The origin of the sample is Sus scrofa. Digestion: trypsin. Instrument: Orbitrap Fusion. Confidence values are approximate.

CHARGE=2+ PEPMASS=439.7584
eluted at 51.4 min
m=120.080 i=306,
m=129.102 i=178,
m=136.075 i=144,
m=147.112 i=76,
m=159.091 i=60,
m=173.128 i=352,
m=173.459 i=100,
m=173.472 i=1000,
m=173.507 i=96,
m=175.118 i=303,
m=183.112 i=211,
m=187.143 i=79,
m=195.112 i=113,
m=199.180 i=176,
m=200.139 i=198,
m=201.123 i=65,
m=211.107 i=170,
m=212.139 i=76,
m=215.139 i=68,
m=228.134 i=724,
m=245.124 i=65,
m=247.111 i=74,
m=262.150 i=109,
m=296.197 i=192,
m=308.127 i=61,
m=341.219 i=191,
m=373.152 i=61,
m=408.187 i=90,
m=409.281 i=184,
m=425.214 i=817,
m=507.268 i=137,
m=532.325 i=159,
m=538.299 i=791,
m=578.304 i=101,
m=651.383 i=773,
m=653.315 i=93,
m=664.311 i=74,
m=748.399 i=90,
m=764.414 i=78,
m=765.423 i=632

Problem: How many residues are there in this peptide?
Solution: It has 7 residues.

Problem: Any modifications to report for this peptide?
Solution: No, none.

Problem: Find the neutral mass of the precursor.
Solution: 877.502 Da, obtained as 2 × (m/z − 1.00728).

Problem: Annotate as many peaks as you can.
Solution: y1 +R 175.118 | y2 +S 262.150 | y3 +Y 425.214 | y4 +L 538.299 | y5 +L 651.383 | y6 +N 765.423 | b2 +IN 228.134 | b3 +L 341.219 | y2-NH3 245.124 | y3-NH3 408.187 | y6-NH3 748.399 | b2-NH3 211.107 | a2 200.139 | imm(Y) 136.075

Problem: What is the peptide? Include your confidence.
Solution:
* INLLYSR, probability 99%

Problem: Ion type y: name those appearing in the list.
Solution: y1, y2, y3, y4, y5 and y6.